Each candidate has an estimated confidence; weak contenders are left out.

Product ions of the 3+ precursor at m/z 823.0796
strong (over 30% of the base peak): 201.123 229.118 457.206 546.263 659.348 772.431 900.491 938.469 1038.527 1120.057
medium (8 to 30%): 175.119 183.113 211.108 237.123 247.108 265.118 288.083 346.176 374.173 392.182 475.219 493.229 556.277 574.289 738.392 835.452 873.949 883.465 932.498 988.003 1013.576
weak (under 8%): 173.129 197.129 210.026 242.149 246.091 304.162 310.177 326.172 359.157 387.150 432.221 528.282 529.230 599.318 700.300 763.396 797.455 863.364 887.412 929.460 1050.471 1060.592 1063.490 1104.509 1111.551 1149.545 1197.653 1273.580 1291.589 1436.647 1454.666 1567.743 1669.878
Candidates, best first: {"EVYTVEGNRENYLQILNQER": "99%"}
Modified residues: none; Chemical formula: C106H167N31O37; Calculated mass: 2466.2139 Da; Precursor mass error: +1.2 ppm; Protein match: Translation initiation factor IF-2, chloroplastic (LtaPh_2211900, A0A640KHR1); Residues: 516-535; Organism: Leishmania tarentolae; Neutral mass: 2466.217 Da; Residues whose order the peaks leave open: E1-V2, G7-N11
Ion assignments: y_1 = 175.12, y_2 = 304.16, y_3 = 432.22, y_4 = 546.26, y_5 = 659.35, y_6 = 772.43, y_7 = 900.49, y_8 = 1013.58, y_14 2+ = 873.95, y_15 2+ = 938.47, y_16 2+ = 988.00, y_17 2+ = 1038.53, y_18 2+ = 1120.06, b_2 = 229.12, b_3 = 392.18, b_4 = 493.23, b_11 = 1291.59, b_12 = 1454.67, b_13 = 1567.74, y_4-NH3 2+ = 265.12, y_7-NH3 = 883.47, y_15-H2O 2+ = 929.46, y_18-NH3 2+ = 1111.55, b_2-H2O = 211.11, b_3-H2O = 374.17, b_4-H2O = 475.22, b_5-H2O = 574.29, b_11-H2O = 1273.58, b_12-H2O = 1436.65, a_2 = 201.12, int(LQ) = 242.15

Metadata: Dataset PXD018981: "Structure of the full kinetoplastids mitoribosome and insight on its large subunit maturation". The study covers Leishmania tarentolae and Trypanosoma cruzi cruzi. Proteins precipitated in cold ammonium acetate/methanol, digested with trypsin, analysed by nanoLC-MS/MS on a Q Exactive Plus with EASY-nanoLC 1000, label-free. The enzyme used for digestion was trypsin. The fragmentation method was HCD.